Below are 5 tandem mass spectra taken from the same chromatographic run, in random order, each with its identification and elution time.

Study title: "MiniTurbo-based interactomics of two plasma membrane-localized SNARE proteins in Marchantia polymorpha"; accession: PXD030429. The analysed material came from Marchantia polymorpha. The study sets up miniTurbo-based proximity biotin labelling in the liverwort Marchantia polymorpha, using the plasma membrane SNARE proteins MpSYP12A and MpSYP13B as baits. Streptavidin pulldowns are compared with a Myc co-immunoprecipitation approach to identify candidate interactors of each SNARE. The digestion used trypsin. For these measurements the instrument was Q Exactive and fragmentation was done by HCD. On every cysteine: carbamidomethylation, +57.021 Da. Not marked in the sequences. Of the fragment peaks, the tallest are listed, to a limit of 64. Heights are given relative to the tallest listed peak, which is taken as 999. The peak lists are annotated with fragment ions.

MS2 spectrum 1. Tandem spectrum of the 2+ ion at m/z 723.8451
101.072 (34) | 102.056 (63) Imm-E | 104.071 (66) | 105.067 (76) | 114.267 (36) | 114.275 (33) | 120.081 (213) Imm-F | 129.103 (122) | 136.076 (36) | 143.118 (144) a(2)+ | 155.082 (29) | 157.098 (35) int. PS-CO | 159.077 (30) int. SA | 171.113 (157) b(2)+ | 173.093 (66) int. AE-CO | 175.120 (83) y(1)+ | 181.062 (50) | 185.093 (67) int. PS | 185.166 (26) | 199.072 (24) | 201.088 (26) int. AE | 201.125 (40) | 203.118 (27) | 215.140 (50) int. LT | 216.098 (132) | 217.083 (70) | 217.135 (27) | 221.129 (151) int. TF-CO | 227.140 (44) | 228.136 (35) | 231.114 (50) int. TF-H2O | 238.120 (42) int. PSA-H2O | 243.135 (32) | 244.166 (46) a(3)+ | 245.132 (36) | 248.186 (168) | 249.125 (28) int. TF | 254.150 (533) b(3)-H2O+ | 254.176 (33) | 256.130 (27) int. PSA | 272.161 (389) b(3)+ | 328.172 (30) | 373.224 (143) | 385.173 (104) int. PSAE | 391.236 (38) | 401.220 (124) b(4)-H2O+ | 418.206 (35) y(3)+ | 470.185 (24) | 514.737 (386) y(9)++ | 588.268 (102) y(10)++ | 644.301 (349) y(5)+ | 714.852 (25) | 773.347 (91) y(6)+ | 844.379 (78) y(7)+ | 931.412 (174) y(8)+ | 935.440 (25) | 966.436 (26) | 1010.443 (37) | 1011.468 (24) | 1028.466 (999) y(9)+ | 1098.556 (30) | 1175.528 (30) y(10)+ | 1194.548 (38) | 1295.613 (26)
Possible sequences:
* GLTFPSAEPENER (prob. 99%)
tR = 58.5 min

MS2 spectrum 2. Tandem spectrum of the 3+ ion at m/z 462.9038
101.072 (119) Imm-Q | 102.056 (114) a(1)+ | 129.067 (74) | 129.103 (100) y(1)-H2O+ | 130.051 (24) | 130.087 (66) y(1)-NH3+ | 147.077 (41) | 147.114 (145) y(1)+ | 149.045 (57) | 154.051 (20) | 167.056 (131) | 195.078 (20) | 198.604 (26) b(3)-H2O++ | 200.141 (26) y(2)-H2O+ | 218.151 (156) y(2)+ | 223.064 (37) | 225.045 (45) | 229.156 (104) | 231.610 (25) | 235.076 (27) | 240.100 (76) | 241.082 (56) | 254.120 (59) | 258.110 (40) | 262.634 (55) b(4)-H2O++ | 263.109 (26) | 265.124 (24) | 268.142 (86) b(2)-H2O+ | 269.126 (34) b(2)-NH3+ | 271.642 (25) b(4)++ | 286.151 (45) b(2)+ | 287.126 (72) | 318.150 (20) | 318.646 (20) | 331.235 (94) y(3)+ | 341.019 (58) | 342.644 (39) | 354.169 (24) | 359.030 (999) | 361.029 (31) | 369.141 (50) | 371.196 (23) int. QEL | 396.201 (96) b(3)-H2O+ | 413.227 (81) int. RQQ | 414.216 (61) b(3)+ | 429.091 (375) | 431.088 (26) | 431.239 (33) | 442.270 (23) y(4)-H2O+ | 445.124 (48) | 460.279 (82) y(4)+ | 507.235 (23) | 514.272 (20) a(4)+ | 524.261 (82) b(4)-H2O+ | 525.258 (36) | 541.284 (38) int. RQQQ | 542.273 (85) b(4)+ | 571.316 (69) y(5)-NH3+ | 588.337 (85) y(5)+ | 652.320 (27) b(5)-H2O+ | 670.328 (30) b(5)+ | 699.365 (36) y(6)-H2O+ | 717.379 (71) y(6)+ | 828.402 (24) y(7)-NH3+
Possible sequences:
* ERQQQEQELAK (prob. 99%)
tR = 10.6 min

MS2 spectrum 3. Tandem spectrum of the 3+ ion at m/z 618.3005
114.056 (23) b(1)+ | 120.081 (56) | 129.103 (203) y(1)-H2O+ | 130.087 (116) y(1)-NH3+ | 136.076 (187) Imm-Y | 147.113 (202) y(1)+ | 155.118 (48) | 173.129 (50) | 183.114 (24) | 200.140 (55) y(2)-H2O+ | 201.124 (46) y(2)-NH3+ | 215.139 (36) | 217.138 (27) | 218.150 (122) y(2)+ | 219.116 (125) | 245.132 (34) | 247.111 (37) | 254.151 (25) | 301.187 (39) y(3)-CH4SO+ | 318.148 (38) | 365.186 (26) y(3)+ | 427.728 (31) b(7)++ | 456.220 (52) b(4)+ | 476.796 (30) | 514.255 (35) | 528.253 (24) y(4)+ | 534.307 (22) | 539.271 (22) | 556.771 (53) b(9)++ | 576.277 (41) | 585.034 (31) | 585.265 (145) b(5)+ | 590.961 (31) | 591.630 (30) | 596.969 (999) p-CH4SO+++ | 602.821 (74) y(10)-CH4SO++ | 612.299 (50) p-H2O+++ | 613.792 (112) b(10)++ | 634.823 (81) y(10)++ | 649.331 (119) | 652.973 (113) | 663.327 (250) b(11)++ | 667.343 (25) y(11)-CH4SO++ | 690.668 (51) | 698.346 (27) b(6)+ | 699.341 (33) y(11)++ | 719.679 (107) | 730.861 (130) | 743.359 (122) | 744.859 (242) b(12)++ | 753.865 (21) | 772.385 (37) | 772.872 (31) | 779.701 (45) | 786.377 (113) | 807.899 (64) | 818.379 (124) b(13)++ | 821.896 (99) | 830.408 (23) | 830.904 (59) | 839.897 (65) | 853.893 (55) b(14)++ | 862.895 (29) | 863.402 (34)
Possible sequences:
* (+42.01)-AARDELREENVYM(+15.99)AK (prob. 99%)
tR = 47.4 min

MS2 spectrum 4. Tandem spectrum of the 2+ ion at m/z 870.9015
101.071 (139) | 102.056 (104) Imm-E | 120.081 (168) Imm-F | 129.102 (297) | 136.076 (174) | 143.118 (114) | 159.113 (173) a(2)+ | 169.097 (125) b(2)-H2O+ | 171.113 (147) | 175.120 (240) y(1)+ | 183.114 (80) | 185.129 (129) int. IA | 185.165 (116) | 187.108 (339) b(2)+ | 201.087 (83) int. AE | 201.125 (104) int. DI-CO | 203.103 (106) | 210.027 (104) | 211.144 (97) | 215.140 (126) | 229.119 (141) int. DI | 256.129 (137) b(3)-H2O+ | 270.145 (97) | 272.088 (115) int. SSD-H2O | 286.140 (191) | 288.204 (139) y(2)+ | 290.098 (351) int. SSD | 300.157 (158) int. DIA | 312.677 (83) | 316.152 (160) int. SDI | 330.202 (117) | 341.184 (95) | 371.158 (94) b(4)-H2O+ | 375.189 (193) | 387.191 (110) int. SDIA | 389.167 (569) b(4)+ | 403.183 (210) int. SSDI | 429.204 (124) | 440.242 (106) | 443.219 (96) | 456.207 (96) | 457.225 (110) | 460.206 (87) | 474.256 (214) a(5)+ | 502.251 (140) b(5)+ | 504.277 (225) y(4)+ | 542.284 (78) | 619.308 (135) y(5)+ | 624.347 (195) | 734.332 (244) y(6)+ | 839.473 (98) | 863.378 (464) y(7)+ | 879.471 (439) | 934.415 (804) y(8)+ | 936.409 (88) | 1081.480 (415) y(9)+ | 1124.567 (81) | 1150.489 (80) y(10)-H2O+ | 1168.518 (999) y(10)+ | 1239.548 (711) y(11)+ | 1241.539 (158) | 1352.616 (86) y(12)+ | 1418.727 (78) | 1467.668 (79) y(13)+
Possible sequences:
* VSSDIASFAEDDSELR (prob. 99%)
tR = 73.9 min

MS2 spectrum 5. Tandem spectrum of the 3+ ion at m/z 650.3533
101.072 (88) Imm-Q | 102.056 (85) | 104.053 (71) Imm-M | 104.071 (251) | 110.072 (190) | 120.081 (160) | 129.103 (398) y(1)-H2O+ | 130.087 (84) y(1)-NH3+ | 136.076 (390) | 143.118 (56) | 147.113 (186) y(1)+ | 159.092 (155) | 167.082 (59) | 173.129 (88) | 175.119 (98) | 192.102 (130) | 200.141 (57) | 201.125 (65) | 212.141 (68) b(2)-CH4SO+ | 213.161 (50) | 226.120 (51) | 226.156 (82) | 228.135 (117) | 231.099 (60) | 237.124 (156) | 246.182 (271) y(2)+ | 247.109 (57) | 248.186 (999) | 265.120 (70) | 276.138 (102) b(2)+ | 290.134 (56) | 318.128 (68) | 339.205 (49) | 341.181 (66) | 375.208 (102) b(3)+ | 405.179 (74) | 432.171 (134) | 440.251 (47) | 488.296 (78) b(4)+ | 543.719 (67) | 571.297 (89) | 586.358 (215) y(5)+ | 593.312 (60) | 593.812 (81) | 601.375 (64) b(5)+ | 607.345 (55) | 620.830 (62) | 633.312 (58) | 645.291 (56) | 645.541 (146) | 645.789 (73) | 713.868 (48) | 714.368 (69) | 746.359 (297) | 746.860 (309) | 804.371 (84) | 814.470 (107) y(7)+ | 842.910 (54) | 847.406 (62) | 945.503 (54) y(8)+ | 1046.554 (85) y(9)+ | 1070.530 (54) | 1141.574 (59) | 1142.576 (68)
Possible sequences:
* M(+15.99)KVILSSQTMDIPKDVK (prob. 99%)
tR = 59.9 min